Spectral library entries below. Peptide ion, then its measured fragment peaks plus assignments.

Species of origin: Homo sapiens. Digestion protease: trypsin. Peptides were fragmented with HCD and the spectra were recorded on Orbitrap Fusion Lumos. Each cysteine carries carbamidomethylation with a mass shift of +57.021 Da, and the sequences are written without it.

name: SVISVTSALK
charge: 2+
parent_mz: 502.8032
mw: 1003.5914
Mz: [101.071, 120.081, 129.102, 130.087, 136.076, 147.113, 149.045, 158.092, 159.113, 167.056, 167.081, 173.129, 175.119, 178.289, 185.091, 185.165, 187.108, 197.129, 199.181, 201.124, 215.139, 233.165, 235.145, 239.095, 242.115, 242.150, 244.165, 260.125, 260.197, 261.161, 281.053, 282.182, 299.063, 300.192, 331.235, 333.193, 344.978, 357.178, 359.030, 363.202, 384.189, 401.217, 410.205, 415.038, 418.268, 428.216, 445.232, 446.217, 446.274, 506.274, 519.317, 523.292, 541.299, 559.310, 615.350, 618.384, 628.388, 705.417, 708.330, 726.381, 743.408, 800.488, 805.401, 818.501]
relInt: [53, 160, 67, 21, 66, 79, 89, 19, 703, 373, 18, 120, 81, 19, 19, 35, 256, 18, 23, 75, 23, 110, 37, 113, 31, 33, 31, 34, 60, 27, 40, 22, 999, 24, 48, 28, 202, 23, 135, 32, 31, 46, 43, 215, 60, 86, 23, 20, 40, 102, 93, 22, 44, 24, 80, 90, 19, 348, 30, 23, 99, 20, 44, 200]
annotation: [null, null, "y1-H2O", "y1-NH3", null, "y1", null, null, "a2", null, null, null, null, null, null, null, "b2", null, null, null, null, null, null, null, "int. TSA-H2O", null, null, "int. TSA", "y2", null, null, "b3-H2O", null, "b3", "y3", null, null, null, null, null, null, null, null, null, "y4", null, null, null, null, null, "y5", null, null, null, null, "y6", null, "y7", null, null, null, "y8-H2O", null, "y8"]
ID confidence: 0.99

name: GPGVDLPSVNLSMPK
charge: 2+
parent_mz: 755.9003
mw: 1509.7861
Mz: [129.101, 130.064, 136.075, 145.060, 147.112, 155.081, 159.091, 172.107, 175.118, 186.087, 187.086, 212.102, 226.154, 229.128, 244.165, 246.155, 254.150, 265.165, 266.149, 273.119, 283.175, 305.135, 309.119, 311.171, 323.146, 327.130, 369.176, 375.204, 380.192, 398.202, 408.187, 410.176, 426.199, 462.237, 463.207, 481.218, 493.278, 494.261, 503.258, 511.286, 539.329, 560.278, 580.307, 582.265, 647.289, 659.347, 665.300, 683.312, 689.364, 702.390, 711.348, 729.361, 822.410, 852.378, 904.450, 972.517, 1007.482, 1008.496, 1085.597, 1094.524, 1095.526, 1142.500, 1200.627, 1356.703]
relInt: [131, 276, 459, 74, 99, 303, 321, 96, 175, 185, 67, 390, 143, 99, 346, 280, 110, 110, 80, 94, 473, 72, 106, 98, 102, 102, 215, 118, 208, 174, 92, 83, 123, 142, 74, 85, 74, 110, 185, 257, 102, 999, 98, 91, 124, 531, 135, 85, 115, 73, 115, 83, 325, 85, 103, 804, 72, 83, 107, 75, 76, 115, 265, 70]
annotation: ["y1-H2O", null, null, null, "y1", "b2", null, null, null, null, null, "b3", "y2-H2O", null, "y2", null, "int. PGV", null, null, null, "a4", null, null, "b4", null, null, "int. PGVD", "y3", null, "a5", "b5-H2O", null, "b5", "y4", null, null, null, null, null, "int. PSVNL", null, null, null, null, null, null, null, null, "y6", null, null, null, null, null, null, "y9", null, null, "y10", null, null, null, "y11", "y13"]
ID confidence: 0.99